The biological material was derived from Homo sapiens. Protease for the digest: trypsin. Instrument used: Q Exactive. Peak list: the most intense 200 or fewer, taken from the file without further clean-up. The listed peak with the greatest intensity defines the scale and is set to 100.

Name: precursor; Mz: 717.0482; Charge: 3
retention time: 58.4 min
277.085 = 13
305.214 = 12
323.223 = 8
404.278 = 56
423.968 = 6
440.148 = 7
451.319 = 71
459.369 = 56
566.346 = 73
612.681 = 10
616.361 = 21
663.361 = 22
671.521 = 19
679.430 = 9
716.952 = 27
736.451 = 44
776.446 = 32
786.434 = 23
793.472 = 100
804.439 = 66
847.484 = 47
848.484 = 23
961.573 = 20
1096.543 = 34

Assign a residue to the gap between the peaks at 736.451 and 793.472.
Spacing 57.021 -> glycine (G), residue mass 57.021.

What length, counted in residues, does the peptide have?
It has 14 residues.

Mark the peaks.
| m/z | ion |
|---|---|
| 793.472 | y_5 |
| 566.346 | y_2 |
| 451.319 | y_1 |
| 804.439 | b_5 |
| 404.278 | b_1 |
| 736.451 | y_4 |
| 1096.543 | b_7 |
| 776.446 | y_5-17 |
| 786.434 | b_5-18 |
| 616.361 | b_3 |
| 277.085 | internal-EM[Oxidation] |
| 305.214 | whole tag |
| 679.430 | y_3 |
| 440.148 | internal-YEM[Oxidation] |

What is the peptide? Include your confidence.
[TMTpro]-VPDSTYEM[Oxidation]IGGLDK[TMTpro] (99%)

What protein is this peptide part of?
26S proteasome regulatory subunit 8 (PSMC5, P62195), residues 143 to 156.